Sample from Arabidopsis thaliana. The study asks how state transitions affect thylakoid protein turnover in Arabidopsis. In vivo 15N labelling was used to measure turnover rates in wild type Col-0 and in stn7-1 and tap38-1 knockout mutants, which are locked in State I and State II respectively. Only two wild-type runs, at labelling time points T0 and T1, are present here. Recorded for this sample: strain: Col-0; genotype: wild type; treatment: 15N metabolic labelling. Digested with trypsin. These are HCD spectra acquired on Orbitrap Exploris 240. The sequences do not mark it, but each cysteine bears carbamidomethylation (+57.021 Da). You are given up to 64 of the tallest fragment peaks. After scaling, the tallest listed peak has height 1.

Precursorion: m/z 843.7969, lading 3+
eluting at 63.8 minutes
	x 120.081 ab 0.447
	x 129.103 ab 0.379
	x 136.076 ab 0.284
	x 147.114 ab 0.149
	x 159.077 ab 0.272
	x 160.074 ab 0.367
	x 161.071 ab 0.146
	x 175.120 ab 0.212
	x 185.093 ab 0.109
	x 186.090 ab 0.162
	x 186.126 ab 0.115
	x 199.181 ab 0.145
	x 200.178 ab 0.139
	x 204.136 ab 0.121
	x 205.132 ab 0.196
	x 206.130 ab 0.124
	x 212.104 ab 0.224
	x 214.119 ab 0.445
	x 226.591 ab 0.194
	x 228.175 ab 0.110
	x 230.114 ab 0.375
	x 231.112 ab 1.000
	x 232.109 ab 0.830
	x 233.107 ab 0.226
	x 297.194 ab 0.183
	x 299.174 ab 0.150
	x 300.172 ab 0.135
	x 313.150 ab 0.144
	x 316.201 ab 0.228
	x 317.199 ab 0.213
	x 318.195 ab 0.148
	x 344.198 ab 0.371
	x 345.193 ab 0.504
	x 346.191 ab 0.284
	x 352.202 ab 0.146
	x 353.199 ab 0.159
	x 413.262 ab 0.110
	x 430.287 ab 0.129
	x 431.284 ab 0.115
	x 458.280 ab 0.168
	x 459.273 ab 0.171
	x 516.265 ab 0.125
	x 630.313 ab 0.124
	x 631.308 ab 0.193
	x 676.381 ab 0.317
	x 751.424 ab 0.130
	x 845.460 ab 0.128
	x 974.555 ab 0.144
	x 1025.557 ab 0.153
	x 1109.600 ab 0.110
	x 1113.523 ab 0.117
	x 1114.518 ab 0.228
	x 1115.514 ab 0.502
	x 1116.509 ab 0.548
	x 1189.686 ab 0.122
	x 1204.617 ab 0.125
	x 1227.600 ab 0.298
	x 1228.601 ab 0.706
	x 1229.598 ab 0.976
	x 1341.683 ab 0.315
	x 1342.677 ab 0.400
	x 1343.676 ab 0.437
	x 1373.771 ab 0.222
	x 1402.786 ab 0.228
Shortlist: {"VNVTMSAQPAKPIFAGQLPFGLSR": "toss-up"}
Precursor neutral mass: 2528.369 Da
Interpreted peaks: 175.120: y1, 676.381: y6, 974.555: y9, 1402.786: y13, 214.119: b2, 186.126: a2, 120.081: F immonium